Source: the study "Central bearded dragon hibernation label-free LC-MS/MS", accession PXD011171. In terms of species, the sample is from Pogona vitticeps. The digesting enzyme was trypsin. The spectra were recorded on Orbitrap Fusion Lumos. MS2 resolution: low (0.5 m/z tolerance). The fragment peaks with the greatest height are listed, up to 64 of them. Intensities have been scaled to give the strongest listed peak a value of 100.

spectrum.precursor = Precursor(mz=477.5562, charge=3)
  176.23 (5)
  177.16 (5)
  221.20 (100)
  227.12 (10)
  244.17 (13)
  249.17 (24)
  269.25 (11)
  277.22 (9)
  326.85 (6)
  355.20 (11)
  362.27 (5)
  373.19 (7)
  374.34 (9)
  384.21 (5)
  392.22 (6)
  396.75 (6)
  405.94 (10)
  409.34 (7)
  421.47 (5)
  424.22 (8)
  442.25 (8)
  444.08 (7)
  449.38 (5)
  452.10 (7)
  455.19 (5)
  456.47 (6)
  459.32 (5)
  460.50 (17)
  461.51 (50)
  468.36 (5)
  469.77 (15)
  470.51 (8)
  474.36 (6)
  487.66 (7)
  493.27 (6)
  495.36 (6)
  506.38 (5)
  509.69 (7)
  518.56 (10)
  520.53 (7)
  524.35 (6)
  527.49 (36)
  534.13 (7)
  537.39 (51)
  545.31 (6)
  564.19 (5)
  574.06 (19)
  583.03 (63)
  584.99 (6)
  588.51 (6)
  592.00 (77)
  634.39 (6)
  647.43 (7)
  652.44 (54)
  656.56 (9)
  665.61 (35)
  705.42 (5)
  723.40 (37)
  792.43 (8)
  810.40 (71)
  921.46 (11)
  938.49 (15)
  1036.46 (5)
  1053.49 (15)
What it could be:
1. TFEDQSADYRAK (confidence 99%)
Modified residues: none
Formula: C61H91N17O23
Theoretical neutral mass: 1429.6474 Da
Cleavages seen: 9 of 11
Measured neutral mass: 1429.647 Da
Order taken from the database: R10-K12
Peak assignments:
  176.23 (5) "?"
  177.16 (5) "?"
  221.20 (100) "a2"
  227.12 (10) "?"
  244.17 (13) "?"
  249.17 (24) "b2"
  269.25 (11) "y4 2+"
  277.22 (9) "?"
  326.85 (6) "y5 2+"
  355.20 (11) "?"
  362.27 (5) "y6 2+"
  373.19 (7) "?"
  374.34 (9) "y3"
  384.21 (5) "?"
  392.22 (6) "?"
  396.75 (6) "?"
  405.94 (10) "y7 2+"
  409.34 (7) "?"
  421.47 (5) "?"
  424.22 (8) "?"
  442.25 (8) "?"
  444.08 (7) "?"
  449.38 (5) "?"
  452.10 (7) "?"
  455.19 (5) "?"
  456.47 (6) "?"
  459.32 (5) "?"
  460.50 (17) "?"
  461.51 (50) "?"
  468.36 (5) "?"
  469.77 (15) "y8 2+"
  470.51 (8) "?"
  474.36 (6) "?"
  487.66 (7) "?"
  493.27 (6) "b4"
  495.36 (6) "?"
  506.38 (5) "?"
  509.69 (7) "?"
  518.56 (10) "?"
  520.53 (7) "?"
  524.35 (6) "?"
  527.49 (36) "y9 2+"
  534.13 (7) "?"
  537.39 (51) "y4"
  545.31 (6) "?"
  564.19 (5) "?"
  574.06 (19) "?"
  583.03 (63) "y10-H2O 2+"
  584.99 (6) "?"
  588.51 (6) "?"
  592.00 (77) "y10 2+"
  634.39 (6) "?"
  647.43 (7) "?"
  652.44 (54) "y5"
  656.56 (9) "y11-H2O 2+"
  665.61 (35) "y11 2+"
  705.42 (5) "y6-H2O"
  723.40 (37) "y6"
  792.43 (8) "y7-H2O"
  810.40 (71) "y7"
  921.46 (11) "y8-NH3"
  938.49 (15) "y8"
  1036.46 (5) "y9-NH3"
  1053.49 (15) "y9"